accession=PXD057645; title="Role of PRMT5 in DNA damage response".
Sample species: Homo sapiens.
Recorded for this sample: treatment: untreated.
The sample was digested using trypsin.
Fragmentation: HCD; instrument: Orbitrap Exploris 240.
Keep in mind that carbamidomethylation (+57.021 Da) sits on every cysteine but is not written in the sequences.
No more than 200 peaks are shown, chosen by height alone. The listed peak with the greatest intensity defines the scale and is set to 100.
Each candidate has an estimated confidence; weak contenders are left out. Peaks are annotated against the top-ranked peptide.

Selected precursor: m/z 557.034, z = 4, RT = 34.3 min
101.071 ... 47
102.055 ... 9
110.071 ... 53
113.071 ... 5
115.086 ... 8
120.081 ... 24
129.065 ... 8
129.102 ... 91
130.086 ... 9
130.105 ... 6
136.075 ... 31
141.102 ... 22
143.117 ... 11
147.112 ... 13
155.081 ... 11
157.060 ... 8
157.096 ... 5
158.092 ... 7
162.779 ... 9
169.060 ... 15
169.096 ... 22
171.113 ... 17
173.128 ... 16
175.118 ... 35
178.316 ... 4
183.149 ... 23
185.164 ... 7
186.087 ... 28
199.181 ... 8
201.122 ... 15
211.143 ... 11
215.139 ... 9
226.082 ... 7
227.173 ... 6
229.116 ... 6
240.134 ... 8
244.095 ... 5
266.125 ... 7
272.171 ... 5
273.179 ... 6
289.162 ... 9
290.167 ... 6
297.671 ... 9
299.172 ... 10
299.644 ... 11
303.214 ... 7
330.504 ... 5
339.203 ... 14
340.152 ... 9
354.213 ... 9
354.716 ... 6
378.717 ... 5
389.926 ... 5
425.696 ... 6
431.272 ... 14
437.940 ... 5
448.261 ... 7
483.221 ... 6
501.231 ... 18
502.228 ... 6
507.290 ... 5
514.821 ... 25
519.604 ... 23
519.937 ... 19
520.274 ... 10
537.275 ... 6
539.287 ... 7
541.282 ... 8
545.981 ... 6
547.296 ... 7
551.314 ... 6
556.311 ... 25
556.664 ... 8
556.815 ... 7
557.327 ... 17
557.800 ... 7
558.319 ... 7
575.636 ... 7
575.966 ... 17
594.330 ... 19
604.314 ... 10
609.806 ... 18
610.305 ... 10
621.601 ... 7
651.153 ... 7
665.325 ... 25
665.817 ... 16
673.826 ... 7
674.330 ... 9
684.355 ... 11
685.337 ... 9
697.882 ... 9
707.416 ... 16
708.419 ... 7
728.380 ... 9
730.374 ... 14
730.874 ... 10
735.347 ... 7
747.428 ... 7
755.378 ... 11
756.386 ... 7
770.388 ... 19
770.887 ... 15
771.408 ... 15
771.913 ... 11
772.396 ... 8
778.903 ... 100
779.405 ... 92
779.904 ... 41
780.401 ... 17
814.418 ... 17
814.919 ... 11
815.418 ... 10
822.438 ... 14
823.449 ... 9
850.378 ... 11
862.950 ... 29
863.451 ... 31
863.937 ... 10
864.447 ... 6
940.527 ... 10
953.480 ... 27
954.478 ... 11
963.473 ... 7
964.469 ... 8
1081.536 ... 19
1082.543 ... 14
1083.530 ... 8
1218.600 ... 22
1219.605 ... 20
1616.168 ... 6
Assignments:
m/z 778.903: y_12^2
m/z 779.405: y_12^2 isotope
m/z 110.071: immonium H
m/z 101.071: immonium Q
m/z 779.904: y_12^2 2nd isotope
m/z 175.118: y_1
m/z 863.451: y_14^2 isotope
m/z 136.075: immonium Y
m/z 862.950: y_14^2
m/z 186.087: int. GQ
m/z 953.480: y_7
m/z 665.325: y_10-17^2
m/z 183.149: int. PL-28
m/z 519.604: y_12^3
m/z 141.102: int. PA-28
m/z 1218.600: y_9
m/z 169.096: int. PA
m/z 1219.605: y_9 isotope
m/z 594.330: y_4
m/z 770.388: y_12-17^2
m/z 1081.536: y_8
m/z 519.937: y_12^3 isotope
m/z 609.806: y_9^2
m/z 501.231: b_5
m/z 780.401: y_12^2 3rd isotope
m/z 171.113: b_2
m/z 814.418: y_13^2
m/z 707.416: y_5
m/z 201.122: int. DI-28
m/z 770.887: y_12-17^2 isotope
m/z 822.438: y_6
m/z 730.374: y_11^2
m/z 431.272: y_3
m/z 339.203: int. PLQ
m/z 1082.543: y_8 isotope
m/z 143.117: a_2
m/z 211.143: int. PL
m/z 814.919: y_13^2 isotope
m/z 954.478: y_7 isotope
m/z 730.874: y_11^2 isotope
m/z 604.314: int. PLQHQ
m/z 299.172: b_3
m/z 815.418: y_13^2 2nd isotope
m/z 610.305: y_9^2 isotope
m/z 520.274: y_12^3 2nd isotope
m/z 354.213: y_5^2
m/z 297.671: y_4^2
m/z 289.162: y_4-17^2
m/z 674.330: y_10^2 isotope
m/z 541.282: y_8^2
m/z 266.125: int. QH
m/z 303.214: y_2
m/z 708.419: y_5 isotope
m/z 575.636: y_14^3
m/z 158.092: y_1-17
m/z 673.826: y_10^2
m/z 229.116: int. DI
m/z 354.716: y_5^2 isotope
m/z 483.221: b_5-18
m/z 507.290: int. PAPLQ
Interpretation: LGQSDPAPLQHQMDIYQKR (99%)
Formula: C96H153N29O30S; Bonds covered: 16 of 18; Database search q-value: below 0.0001; Protein match: Transketolase (TKT, P29401); Residues: 187-205; Species: Homo sapiens; Order not fixed by the main ion series: L1-G2, S4-D5